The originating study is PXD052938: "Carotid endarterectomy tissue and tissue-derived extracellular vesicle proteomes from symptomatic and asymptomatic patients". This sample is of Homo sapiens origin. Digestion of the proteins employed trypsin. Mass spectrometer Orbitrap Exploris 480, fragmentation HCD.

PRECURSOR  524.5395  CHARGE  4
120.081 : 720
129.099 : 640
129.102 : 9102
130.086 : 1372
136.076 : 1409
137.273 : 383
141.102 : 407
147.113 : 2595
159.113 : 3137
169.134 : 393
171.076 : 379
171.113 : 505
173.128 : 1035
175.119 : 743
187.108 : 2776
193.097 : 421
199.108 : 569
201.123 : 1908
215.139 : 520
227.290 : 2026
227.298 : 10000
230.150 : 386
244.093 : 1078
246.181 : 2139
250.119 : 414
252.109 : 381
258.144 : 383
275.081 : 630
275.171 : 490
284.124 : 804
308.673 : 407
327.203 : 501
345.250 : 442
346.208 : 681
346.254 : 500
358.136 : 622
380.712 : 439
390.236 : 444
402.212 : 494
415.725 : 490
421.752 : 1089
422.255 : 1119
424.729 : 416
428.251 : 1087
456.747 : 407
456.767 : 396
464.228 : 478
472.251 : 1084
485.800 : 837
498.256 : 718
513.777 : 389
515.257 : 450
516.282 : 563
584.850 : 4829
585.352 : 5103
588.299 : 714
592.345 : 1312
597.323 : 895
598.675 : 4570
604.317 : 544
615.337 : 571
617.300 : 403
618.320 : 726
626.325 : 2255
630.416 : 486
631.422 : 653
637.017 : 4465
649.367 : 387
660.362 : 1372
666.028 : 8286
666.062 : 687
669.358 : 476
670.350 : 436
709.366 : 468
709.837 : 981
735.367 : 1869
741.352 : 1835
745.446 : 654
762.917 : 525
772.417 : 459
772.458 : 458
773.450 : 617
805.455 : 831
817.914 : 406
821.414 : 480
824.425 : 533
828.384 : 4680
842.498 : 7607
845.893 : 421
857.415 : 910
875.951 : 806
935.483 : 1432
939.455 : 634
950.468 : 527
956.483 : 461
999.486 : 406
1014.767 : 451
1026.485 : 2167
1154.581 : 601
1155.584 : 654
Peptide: VSDIRPGSDPTKPDATLVVK, 0.99
Molecular formula: C91H155N25O31; Calculated monoisotopic mass: 2094.1321 Da; Matched intensity: 52%; Bonds covered: 12 of 19; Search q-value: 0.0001; Source protein: Inter-alpha-trypsin inhibitor heavy chain H3 (ITIH3, Q06033); Protein positions: 821-840; Neutral mass: 2094.129 Da; Stretches of unproven order: I4-R5, P6-D9, P10-T11, A15-L17
Identified fragments: {"129.10": "y1-H2O", "666.03": "y19^3+", "842.50": "y8", "585.35": "y11^2+ M+1", "584.85": "y11^2+", "598.68": "y17^3+", "637.02": "y18^3+", "159.11": "a2", "187.11": "b2", "147.11": "y1", "246.18": "y2", "130.09": "y1-NH3", "422.26": "y8^2+ M+1", "421.75": "y8^2+", "472.25": "int SDIR", "173.13": "y3^2+", "597.32": "int PDATLV", "485.80": "y9^2+", "875.95": "b17^2+", "284.12": "b3-H2O", "618.32": "b12-H2O^2+", "498.26": "int PDATL", "745.45": "y7", "762.92": "y15^2+", "327.20": "int PTK", "630.42": "y6", "464.23": "b9^2+", "390.24": "y11^3+", "345.25": "y3"}